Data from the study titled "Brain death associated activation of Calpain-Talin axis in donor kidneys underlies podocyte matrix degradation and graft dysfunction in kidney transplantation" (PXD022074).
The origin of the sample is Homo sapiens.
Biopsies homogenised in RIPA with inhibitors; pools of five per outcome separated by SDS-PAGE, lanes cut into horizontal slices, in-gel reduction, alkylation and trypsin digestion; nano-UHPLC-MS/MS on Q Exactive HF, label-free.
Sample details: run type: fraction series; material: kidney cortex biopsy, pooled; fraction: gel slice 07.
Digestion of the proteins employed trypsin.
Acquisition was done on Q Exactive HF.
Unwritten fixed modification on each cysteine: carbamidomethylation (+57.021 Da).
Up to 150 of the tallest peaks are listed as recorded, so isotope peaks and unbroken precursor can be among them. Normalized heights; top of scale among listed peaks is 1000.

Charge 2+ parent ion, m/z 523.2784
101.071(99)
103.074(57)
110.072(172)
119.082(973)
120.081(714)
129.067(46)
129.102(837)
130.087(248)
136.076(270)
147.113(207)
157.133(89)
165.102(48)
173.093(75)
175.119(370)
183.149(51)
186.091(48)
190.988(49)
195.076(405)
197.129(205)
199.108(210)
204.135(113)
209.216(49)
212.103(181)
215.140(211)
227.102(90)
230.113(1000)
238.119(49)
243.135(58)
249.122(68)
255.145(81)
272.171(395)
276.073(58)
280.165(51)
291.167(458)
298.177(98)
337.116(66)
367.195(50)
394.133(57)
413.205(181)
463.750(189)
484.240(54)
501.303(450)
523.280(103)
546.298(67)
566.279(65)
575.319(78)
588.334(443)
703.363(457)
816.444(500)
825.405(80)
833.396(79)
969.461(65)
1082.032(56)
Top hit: TQIDSPLSGK
Posterior probability: 99%
Modifications: none
Formula: C44H76N12O17
Calculated mass: 1044.5451 Da
Precursor mass error: -2.8 ppm
Intensity explained: 51%
Bond coverage: 7 of 9
Protein: Vascular cell adhesion protein 1 (VCAM1, P19320)
Residues: 349-358
Observed mass: 1044.542 Da
Stretches of unproven order: T1-Q2, P6-L7
Fragment annotation: 147.11 y1 +K, 204.14 y2 +G, 291.17 y3 +S, 501.30 y5 +PL, 588.33 y6 +S, 703.36 y7 +D, 816.44 y8 +I, 230.11 b2 +TQ, 129.10 y1-H2O, 130.09 y1-NH3, 463.75 y9-H2O(2+), 212.10 b2-H2O, 825.41 b8-NH3, 523.28 prec(2+), 280.17 int. SPL-H2O, 298.18 int. SPL, 413.21 int. IDSP, 101.07 immonium Q